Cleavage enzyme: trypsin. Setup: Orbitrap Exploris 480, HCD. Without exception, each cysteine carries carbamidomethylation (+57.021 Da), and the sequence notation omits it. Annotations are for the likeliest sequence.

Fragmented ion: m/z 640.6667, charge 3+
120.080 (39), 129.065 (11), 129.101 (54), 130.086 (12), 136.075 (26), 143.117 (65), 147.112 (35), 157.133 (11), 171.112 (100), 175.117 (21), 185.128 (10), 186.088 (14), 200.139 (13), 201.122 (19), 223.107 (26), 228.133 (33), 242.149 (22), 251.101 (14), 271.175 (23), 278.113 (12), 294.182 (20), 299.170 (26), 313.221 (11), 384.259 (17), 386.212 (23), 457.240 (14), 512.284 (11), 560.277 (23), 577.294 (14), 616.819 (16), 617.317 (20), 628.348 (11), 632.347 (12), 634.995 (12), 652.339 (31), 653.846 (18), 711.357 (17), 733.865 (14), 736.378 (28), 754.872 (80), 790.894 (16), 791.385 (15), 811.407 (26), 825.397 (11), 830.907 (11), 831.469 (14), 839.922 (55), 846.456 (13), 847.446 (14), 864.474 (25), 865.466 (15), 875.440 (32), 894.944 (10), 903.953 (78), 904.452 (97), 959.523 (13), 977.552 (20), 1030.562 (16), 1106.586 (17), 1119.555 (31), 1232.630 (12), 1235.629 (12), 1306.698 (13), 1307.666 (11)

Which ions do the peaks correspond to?
147.112: y1 +K
294.182: y2 +F
512.284: y4 +AF
736.378: y6 +SH
864.474: y7 +K
977.552: y8 +I
1106.586: y9 +E
1235.629: y10 +E
1306.698: y11 +A
653.846: y11²⁺
711.357: y12²⁺ +D
754.872: y13²⁺ +S
811.407: y14²⁺ +L
839.922: y15²⁺ +G
875.440: y16²⁺ +A
903.953: y17²⁺ +G
171.112: b2 +LG
242.149: b3 +A
299.170: b4 +G
129.101: y1-H2O
130.086: y1-NH3
846.456: y7-H2O
847.446: y7-NH3
830.907: y15-H2O²⁺
894.944: y17-H2O²⁺
143.117: a2
271.175: a4
634.995: prec-NH3³⁺
129.065: GA internal
186.088: GAG internal
201.122: LS internal
120.080: F immonium
904.452: y17²⁺ iso1

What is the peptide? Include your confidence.
LGAGLSDAEEIKSHAFFK (confidence 99%)

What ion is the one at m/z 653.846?
Assignment for m/z 653.846: y11²⁺, i.e. the last 11 residues (AEEIKSHAFFK), charge 2+.

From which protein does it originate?
Ribosomal protein S6 kinase beta (rsks-1, Q9NAH6), residues 328 to 345.

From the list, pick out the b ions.
b2, b3 and b4.